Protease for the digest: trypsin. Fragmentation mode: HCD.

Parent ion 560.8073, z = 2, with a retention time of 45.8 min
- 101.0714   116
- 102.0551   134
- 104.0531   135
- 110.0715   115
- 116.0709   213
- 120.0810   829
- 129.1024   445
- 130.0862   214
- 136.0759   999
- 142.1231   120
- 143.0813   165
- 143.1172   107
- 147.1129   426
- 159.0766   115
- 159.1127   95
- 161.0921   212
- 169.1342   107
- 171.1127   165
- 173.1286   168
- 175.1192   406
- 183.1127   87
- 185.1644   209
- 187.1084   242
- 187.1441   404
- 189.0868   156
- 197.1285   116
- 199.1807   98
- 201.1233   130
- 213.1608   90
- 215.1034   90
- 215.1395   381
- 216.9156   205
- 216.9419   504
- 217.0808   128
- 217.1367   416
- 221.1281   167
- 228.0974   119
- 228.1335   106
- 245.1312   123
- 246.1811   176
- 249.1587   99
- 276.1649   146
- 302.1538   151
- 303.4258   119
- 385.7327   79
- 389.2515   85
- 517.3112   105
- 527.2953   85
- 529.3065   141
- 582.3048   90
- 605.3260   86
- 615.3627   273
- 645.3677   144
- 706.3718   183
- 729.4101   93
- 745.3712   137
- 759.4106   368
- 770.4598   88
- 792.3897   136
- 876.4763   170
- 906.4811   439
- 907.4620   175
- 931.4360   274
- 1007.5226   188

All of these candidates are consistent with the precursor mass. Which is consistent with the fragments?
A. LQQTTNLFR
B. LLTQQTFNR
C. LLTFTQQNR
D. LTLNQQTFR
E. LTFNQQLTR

E.

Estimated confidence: 90%
Fragment ions: 101.07 [imm(Q)]; 120.08 [imm(F)]; 175.12 [y1]; 187.14 [a2]; 197.13 [b2-H2O]; 215.14 [b2]; 276.16 [y2]; 389.25 [y3]; 517.31 [y4]; 645.37 [y5]; 759.41 [y6]; 906.48 [y7]; 1007.52 [y8]